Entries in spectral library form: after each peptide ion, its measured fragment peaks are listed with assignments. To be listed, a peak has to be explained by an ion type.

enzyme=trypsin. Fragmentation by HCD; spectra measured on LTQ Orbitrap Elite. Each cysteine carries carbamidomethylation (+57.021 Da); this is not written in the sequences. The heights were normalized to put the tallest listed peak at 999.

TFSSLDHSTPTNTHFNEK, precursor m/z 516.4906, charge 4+
1) 221.129  999 (a2)
2) 120.081  455 (imm F)
3) 110.071  304 (imm H)
4) 605.616  151 (y16^3+)
5) 537.268  146 (y4)
6) 129.102  140 (y1-H2O)
7) 544.263  129 (y9^2+)
8) 674.326  108 (y5)
9) 147.113  107 (y1)
10) 249.124  99 (b2)
11) 130.086  92 (y1-NH3)
12) 1087.515  75 (y9)
13) 889.417  72 (y7)
14) 175.072  72 (int(SS))
15) 225.098  71 (int(HS))
16) 253.093  71 (int(DH))
17) 390.197  67 (y3)
18) 337.667  62 (y5^2+)
19) 706.833  51 (y12^2+)
20) 147.077  49 (int(SS-CO))
21) 698.324  46 (y12-NH3^2+)
22) 388.193  44 (y6^2+)
23) 775.372  43 (y6)
ID confidence: 0.99